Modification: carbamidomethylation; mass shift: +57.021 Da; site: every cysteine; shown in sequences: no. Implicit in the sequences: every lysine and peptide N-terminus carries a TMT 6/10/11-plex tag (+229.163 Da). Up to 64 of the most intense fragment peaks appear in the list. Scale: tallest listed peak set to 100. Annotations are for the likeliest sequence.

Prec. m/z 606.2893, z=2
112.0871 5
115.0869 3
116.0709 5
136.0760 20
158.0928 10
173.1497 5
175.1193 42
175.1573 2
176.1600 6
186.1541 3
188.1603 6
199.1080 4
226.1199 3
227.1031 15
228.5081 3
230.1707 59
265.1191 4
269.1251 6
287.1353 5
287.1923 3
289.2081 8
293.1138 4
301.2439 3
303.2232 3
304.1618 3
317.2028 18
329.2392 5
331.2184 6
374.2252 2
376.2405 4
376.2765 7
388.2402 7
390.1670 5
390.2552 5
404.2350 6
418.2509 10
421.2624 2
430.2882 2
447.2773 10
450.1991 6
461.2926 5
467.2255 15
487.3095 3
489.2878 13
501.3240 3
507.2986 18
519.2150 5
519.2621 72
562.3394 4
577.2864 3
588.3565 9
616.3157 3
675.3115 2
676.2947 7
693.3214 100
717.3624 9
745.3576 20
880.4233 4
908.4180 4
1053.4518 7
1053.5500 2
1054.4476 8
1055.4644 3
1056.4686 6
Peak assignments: y(1) +R 175.1193, y(2) +E 304.1618, y(3) +Y 467.2255, y(5) +PE 693.3214, b(1) +S 317.2028, b(2) +S 404.2350, b(3) +D 519.2621, b(4) +P 616.3157, b(5) +E 745.3576, b(6) +Y 908.4180, y(1)-17 158.0928, y(2)-17 287.1353, y(3)-17 450.1991, y(5)-18 675.3115, y(5)-17 676.2947, a(1) 289.2081, a(2) 376.2405, a(5) 717.3624, a(6) 880.4233, internal PE-28 199.1080, internal PE 227.1031, internal EY-28 265.1191, internal EY 293.1138, internal PEY 390.1670, Imm-R-17 112.0871, Imm-Y 136.0760, cleaved tag 230.1707
Peptide matches:
1. SSDPEYER | 99%
Modified residues: only the fixed ones | Chemical formula: C48[13C]4H79N12[15N]O20 | Theoretical neutral mass: 1210.5669 Da | Precursor mass error: -2.3 ppm | Bond coverage: 7 of 7 | Protein: Trehalose synthase complex regulatory subunit TPS3 (TPS3, P38426) | Protein's organism: Saccharomyces cerevisiae

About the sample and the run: Taxon: Saccharomyces cerevisiae. The sample: strain: BY4743 (diploid); material: isolated nuclei. Protein cleavage by trypsin. MS/MS acquired on Q Exactive.